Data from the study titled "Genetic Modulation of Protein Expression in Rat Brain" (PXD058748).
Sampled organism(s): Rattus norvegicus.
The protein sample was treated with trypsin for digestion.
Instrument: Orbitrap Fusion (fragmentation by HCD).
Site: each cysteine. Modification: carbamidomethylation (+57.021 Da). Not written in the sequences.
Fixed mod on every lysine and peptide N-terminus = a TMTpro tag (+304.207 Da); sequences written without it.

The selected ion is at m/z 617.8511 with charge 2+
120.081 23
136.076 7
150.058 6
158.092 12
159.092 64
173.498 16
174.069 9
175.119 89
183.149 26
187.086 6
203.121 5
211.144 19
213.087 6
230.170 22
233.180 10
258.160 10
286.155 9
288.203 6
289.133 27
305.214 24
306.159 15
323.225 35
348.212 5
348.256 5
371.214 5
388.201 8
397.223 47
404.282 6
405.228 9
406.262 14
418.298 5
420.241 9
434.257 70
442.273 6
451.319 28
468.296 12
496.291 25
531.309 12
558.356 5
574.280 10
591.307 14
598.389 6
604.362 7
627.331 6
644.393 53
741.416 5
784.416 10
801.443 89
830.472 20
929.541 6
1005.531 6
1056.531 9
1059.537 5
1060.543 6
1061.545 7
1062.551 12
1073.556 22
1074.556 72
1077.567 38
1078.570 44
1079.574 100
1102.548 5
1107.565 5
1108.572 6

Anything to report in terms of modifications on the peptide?
No.

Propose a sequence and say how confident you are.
{"EPIWVMR": "99%"}

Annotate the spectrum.
175.119 y(1) | 306.159 y(2) | 405.228 y(3) | 591.307 y(4) | 801.443 y(6) | 434.257 b(1) | 531.309 b(2) | 644.393 b(3) | 830.472 b(4) | 929.541 b(5) | 158.092 y(1)-NH3 | 289.133 y(2)-NH3 | 388.201 y(3)-NH3 | 574.280 y(4)-NH3 | 784.416 y(6)-NH3 | 406.262 a(1) | 183.149 int PI-CO | 211.144 int PI | 258.160 int WV-CO | 286.155 int WV | 397.223 int PIW | 496.291 int PIWV | 627.331 int PIWVM | 159.092 immonium W | 305.214 intact tag

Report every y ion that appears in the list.
y1, y2, y3, y4 and y6.

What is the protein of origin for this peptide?
Amyloid-beta A4 precursor protein-binding family A member 1 (Apba1, O35430), residues 378 to 384.

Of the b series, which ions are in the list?
b1, b2, b3, b4 and b5.